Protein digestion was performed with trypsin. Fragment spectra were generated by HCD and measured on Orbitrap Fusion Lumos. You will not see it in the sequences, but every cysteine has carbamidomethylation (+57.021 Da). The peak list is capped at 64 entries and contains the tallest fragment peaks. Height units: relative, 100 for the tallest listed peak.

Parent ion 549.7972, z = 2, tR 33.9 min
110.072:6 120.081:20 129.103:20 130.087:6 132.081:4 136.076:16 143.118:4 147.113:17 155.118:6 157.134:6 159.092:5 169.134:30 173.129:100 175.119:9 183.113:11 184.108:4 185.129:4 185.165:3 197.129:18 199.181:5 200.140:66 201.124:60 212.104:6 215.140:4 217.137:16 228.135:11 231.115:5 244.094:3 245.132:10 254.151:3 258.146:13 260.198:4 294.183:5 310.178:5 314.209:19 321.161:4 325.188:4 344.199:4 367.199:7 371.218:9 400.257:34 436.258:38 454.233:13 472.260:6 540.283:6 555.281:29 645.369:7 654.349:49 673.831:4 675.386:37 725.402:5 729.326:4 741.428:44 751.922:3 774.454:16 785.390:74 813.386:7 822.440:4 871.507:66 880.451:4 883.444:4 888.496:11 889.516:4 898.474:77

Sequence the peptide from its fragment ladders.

The precursor sits at m/z 549.7972 with charge 2+, so the neutral mass is 1097.580 Da.

Series: y; read from: C-terminus; start: water plus a proton (19.018):
y1 147.113: +128.095 = K
y2 310.178: +163.065 = Y
y3 367.199: +57.021 = G
y4 454.233: +87.034 = S
y5 555.281: +101.048 = T
y6 654.349: +99.068 = V
y7 785.390: +131.041 = M
y8 898.474: +113.084 = L/I
What remains between the final y ion and the whole peptide (MH+)? 200.11 = perhaps L/I + S, or T + V (order unknown)

b ladder, read from the N-terminal end, beginning with a proton (1.007):
b2 201.124: +200.117 = perhaps L/I + S, or T + V (order unknown)
b3 314.209: +113.085 = L/I
b? 645.369: +331.160 = residues not identified by this step

Together the steps give [gap 200.117]LMVTSGYK, with each open stretch written as its mass. Read L as L or I.

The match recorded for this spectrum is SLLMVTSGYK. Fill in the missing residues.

Gap 200.117 -> SL (200.116)
Calculated mass 1097.579 Da; observed 1097.580 Da.

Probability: 99%
Annotated peaks: 129.103 y1-H2O | 130.087 y1-NH3 | 136.076 immonium Y | 147.113 y1 | 173.129 a2 | 183.113 b2-H2O | 201.124 b2 | 217.137 internal LM-CO | 245.132 internal LM | 310.178 y2 | 314.209 b3 | 344.199 internal LMV | 367.199 y3 | 454.233 y4 | 555.281 y5 | 645.369 b6 | 654.349 y6 | 785.390 y7 | 898.474 y8